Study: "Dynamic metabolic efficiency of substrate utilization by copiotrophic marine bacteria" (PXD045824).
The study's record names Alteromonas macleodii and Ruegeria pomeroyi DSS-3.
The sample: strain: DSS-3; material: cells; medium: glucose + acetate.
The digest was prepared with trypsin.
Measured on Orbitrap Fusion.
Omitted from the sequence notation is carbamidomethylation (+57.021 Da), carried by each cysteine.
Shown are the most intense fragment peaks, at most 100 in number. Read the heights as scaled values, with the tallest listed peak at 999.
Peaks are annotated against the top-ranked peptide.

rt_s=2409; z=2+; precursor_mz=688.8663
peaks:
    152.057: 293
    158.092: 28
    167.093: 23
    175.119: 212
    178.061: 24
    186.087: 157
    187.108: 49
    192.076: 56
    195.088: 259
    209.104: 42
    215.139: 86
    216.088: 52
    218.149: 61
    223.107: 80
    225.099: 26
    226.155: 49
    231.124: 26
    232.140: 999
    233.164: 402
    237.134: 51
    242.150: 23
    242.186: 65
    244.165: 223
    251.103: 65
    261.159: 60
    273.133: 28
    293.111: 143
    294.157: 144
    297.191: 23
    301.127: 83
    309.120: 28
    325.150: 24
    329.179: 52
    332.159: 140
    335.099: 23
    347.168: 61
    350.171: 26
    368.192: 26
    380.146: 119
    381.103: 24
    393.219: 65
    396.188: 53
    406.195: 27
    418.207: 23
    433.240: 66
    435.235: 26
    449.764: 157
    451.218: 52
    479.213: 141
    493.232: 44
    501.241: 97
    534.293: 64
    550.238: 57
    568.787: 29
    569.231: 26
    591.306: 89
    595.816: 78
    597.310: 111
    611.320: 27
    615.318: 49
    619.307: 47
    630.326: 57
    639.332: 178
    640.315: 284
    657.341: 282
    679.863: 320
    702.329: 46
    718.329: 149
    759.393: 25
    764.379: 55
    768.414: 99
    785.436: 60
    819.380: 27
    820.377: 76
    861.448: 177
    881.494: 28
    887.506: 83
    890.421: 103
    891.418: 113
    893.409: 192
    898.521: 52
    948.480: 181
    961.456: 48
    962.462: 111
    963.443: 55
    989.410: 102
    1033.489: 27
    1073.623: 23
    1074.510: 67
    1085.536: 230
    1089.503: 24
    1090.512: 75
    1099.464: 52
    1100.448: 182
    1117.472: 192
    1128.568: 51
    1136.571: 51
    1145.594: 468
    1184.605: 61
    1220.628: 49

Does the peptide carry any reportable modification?
No.

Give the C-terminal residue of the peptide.
R (arginine).

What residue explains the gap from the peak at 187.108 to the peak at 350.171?
The gap is 163.063, which matches tyrosine (Y), residue mass 163.063.

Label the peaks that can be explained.
* 175.119 = y1
* 232.140 = y2
* 347.168 = y3
* 657.341 = y6
* 785.436 = y7
* 393.219 = y7++
* 898.521 = y8
* 449.764 = y8++
* 595.816 = y10++
* 639.332 = y11++
* 187.108 = b2
* 350.171 = b3
* 479.213 = b4
* 1145.594 = b10
* 158.092 = y1-NH3
* 640.315 = y6-NH3
* 768.414 = y7-NH3
* 881.494 = y8-NH3
* 630.326 = y11-H2O++
* 332.159 = b3-H2O
* 1128.568 = b10-NH3
* 1184.605 = b11-H2O
* 451.218 = a4
* 679.863 = precursor-H2O++
* 380.146 = internal SYE
* 406.195 = internal YEL
* 493.232 = internal SYEL
* 534.293 = internal YELK

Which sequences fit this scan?
VSYELKPGRDGR (99%)
Apparently also in the isolation window: GHVHSPTEVPYR, 2+, precursor 689.85. Ions: b2 195.088, b3 294.157, y3 435.235, y7 861.448, y8 948.480, y9 1085.536